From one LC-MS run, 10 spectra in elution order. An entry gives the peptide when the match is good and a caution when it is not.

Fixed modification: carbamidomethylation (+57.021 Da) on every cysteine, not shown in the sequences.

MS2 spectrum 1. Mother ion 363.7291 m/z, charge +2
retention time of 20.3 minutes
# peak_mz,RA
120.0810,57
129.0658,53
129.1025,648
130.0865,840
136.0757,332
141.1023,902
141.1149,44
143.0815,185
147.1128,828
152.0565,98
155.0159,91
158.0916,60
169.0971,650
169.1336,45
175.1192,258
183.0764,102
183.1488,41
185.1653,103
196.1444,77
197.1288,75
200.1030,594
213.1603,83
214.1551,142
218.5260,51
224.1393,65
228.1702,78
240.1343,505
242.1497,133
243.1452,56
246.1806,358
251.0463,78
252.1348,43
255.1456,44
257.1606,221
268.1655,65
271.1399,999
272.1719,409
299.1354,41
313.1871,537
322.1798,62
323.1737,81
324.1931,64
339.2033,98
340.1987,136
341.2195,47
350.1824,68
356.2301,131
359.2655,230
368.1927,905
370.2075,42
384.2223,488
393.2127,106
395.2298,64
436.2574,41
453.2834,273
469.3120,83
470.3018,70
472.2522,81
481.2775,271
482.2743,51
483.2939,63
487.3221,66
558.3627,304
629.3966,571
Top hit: no reliable match

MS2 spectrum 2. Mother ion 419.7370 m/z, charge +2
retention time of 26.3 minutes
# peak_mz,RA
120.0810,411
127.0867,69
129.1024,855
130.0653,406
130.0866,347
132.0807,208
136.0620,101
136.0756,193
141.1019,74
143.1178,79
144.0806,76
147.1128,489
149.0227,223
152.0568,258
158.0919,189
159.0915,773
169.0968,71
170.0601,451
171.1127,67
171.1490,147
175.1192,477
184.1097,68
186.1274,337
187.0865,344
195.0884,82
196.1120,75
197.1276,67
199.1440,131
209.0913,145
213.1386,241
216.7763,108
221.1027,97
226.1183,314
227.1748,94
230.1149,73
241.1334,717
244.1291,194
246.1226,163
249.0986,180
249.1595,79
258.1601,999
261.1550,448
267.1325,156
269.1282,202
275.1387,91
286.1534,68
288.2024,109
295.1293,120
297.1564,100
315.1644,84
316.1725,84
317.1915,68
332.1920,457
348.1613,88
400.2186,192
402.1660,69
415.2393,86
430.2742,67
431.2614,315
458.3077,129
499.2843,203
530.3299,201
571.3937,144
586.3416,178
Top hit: none found

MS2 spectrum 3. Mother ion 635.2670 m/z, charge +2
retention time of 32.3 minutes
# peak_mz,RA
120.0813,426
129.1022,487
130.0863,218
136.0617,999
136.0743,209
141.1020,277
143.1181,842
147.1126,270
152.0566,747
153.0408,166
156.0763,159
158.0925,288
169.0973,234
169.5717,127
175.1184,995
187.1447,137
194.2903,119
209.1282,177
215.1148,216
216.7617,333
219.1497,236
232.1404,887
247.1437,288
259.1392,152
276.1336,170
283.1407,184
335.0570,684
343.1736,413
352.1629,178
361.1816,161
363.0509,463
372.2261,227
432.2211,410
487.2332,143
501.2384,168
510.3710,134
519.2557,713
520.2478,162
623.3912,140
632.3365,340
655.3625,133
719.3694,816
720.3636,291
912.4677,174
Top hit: unidentified

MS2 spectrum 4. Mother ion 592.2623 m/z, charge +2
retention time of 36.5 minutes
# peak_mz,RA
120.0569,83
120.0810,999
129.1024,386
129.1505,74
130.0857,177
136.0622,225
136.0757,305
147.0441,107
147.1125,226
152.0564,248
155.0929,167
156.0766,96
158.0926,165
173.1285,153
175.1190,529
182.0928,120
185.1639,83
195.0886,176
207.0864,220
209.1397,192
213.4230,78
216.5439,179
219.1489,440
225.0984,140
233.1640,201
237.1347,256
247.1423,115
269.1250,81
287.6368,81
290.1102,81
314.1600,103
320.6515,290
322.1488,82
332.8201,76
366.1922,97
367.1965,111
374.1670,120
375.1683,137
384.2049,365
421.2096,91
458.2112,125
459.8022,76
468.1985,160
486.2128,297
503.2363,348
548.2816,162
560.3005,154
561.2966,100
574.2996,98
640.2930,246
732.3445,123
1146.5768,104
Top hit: none found

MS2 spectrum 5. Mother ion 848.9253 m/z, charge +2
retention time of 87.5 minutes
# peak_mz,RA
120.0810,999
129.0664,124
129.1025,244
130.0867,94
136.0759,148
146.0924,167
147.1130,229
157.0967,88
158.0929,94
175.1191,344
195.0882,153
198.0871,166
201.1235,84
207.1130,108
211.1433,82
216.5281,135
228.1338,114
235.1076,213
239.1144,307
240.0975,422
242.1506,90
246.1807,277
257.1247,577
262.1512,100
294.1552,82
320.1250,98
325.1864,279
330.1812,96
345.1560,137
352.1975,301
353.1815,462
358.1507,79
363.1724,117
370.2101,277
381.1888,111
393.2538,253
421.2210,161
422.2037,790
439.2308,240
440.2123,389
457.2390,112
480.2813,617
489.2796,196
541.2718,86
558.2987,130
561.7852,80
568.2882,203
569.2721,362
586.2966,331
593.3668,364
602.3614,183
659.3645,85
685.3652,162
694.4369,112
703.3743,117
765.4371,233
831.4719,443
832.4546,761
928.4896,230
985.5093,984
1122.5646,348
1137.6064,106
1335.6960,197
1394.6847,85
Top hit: unidentified

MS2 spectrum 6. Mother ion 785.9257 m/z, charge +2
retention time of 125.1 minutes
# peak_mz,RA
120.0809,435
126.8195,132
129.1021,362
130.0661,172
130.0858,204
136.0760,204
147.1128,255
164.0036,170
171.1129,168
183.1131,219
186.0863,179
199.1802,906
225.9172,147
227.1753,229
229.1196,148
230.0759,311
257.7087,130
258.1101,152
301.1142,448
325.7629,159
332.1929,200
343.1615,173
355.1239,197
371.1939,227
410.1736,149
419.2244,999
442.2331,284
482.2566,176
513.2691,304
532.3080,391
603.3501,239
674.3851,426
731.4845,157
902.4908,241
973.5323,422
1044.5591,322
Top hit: not identified

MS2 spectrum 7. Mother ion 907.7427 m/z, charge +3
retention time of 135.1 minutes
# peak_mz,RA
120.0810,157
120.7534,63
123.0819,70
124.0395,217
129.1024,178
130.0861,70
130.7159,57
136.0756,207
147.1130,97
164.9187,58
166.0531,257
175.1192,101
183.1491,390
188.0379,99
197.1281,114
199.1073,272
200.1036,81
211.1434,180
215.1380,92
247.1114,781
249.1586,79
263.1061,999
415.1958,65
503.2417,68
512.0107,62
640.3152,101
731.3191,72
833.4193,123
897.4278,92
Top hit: no reliable match

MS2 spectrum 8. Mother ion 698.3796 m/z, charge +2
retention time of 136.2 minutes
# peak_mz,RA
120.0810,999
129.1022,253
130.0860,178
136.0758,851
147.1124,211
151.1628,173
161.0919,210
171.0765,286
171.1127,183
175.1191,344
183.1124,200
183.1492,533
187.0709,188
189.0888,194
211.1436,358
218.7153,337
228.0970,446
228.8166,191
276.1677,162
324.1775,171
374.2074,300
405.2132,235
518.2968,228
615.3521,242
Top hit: unknown

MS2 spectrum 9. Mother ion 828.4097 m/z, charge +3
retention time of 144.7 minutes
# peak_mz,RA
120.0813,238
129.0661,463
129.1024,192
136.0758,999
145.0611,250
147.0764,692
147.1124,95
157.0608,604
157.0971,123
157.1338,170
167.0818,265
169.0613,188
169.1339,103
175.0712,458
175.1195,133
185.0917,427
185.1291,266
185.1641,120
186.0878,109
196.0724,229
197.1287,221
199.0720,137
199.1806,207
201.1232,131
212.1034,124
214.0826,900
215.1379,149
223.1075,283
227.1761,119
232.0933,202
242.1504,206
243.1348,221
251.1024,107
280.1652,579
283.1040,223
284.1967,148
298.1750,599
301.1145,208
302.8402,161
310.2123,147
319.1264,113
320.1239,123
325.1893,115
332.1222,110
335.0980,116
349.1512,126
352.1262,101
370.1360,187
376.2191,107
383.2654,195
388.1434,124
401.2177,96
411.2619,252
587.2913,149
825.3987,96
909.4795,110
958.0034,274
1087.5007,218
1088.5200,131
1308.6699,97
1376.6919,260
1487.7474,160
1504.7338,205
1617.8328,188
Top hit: not identified

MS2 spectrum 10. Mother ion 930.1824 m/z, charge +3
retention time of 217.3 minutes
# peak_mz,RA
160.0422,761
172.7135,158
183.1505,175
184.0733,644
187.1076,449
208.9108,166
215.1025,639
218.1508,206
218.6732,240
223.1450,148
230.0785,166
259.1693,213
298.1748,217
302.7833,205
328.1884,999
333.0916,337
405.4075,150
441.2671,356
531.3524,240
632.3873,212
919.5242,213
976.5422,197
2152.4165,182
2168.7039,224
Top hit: unidentified

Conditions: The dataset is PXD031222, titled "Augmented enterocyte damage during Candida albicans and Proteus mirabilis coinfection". Species in the dataset: Candida albicans and Proteus mirabilis HI4320. The study asks why coinfection of enterocytes with Candida albicans and Proteus mirabilis causes more host cell damage than either microbe alone. For proteomics, P. mirabilis was grown in plain cell culture medium (KBM) or in Candida-conditioned KBM (CCM) for 5 h. Bacterial pellets (proteome) and supernatants (secretome) were analysed to compare hemolysin HpmA abundance. Conditions of this sample: strain: HI4320; medium: KBM cell culture medium; treatment: none (unconditioned medium); time: 5 h. The proteins had been digested by trypsin. These spectra were measured on Q Exactive HF.